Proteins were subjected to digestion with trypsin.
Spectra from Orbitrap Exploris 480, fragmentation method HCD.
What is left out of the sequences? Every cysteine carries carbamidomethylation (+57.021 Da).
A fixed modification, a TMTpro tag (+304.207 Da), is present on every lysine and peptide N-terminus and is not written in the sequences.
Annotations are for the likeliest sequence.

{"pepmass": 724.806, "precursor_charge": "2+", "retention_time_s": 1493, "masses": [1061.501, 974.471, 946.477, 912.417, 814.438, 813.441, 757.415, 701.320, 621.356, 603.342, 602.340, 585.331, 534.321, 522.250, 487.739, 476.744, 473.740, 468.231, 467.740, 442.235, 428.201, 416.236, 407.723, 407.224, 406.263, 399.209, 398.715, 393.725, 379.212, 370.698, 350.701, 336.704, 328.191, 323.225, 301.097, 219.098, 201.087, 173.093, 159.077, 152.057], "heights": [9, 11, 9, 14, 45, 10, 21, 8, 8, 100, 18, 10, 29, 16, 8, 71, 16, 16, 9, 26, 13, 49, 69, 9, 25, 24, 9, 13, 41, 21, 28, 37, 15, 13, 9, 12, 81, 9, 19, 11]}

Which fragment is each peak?
y2-H2O 201.087; y2 219.098; b1 406.263; b2 534.321; b3-H3PO4 603.342; b3 701.320; b5-H3PO4 757.415; b6-H3PO4 814.438; b6 912.417; b7-H3PO4 974.471; b8-H3PO4 1061.501

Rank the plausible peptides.
#1 TQS(ph)PGGCSAEA	99%